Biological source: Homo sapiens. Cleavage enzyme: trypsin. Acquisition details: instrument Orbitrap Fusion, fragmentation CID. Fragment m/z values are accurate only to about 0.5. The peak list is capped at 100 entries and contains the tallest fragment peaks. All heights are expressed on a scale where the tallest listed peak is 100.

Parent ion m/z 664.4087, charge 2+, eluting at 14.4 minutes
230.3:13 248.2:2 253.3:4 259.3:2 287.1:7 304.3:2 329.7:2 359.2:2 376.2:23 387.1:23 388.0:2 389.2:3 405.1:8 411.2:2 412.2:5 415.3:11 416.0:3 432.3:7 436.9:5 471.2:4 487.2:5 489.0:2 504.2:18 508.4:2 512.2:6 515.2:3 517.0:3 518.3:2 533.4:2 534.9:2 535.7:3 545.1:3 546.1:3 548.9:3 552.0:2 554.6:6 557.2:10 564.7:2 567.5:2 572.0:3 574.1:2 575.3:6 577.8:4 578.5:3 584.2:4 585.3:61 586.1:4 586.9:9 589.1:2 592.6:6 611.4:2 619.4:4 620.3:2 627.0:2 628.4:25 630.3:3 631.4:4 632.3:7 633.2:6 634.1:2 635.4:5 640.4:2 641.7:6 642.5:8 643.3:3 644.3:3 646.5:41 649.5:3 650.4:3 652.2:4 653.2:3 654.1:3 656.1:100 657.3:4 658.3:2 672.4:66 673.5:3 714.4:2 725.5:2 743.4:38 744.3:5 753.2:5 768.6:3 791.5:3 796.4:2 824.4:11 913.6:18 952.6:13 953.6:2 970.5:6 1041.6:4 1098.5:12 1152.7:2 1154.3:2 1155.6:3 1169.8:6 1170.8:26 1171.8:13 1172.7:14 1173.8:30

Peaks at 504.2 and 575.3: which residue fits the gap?
The spacing of 71.1 matches alanine (A), whose residue mass is 71.0.

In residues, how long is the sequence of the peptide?
8 residues long.

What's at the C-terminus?
Lysine [K].

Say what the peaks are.
ion	m/z
b1	287.1
y1-NH3	359.2
y1	376.2
a2	387.1
b2	415.3
y2	504.2
a3 or y3-H2O	557.2
y3	575.3
b3	585.3
a4	628.4
y4	672.4
y4 isotope	673.5
y5	743.4
y5 isotope	744.3
b6	824.4
y6	913.6
b7	952.6
b7 isotope	953.6
y7	1041.6

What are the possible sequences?
(+229.16)-GQK(+42.01)APAQK(+229.16) [almost certain, 99%]

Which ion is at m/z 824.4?
m/z 824.4 is labelled b6, which refers to the first 6 residues (GQKAPA), charge 1+.

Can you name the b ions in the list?
b1, b2, b3, b6 and b7.

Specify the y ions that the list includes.
y1, y2, y3, y4, y5, y6 and y7.